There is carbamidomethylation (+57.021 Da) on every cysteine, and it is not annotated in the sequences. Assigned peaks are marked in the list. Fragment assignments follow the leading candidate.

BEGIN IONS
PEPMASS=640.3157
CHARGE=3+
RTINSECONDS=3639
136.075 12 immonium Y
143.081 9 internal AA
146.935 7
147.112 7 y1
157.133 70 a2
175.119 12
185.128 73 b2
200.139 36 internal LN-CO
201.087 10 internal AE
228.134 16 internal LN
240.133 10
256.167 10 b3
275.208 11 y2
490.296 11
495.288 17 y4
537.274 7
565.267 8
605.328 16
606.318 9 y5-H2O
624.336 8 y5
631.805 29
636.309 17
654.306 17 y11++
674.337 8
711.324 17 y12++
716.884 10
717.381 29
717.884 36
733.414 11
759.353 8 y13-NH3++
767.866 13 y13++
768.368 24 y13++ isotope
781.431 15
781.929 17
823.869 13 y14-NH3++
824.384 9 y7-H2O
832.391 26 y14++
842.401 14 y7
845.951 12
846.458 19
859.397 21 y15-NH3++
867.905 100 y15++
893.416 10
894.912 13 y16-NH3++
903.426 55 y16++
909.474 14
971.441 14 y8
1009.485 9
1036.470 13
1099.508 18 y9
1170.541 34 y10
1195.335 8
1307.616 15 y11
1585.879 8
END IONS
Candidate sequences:
1) LAAELNHAQESMEGYKK (high)
Formula: C82H131N23O28S
Precursor mass error: -0.1 ppm
Intensity explained: 67%
Bond coverage: 14 of 16
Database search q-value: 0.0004
Neutral mass: 1917.925 Da
Stretches of unproven order: S11-M12, G14-Y15

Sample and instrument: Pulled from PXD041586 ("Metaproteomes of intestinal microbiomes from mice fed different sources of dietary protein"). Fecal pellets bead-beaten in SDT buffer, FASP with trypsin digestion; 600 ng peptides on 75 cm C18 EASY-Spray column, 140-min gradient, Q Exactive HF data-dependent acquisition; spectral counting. Proteins were cut into peptides with trypsin. Run on Q Exactive HF, fragmented with HCD.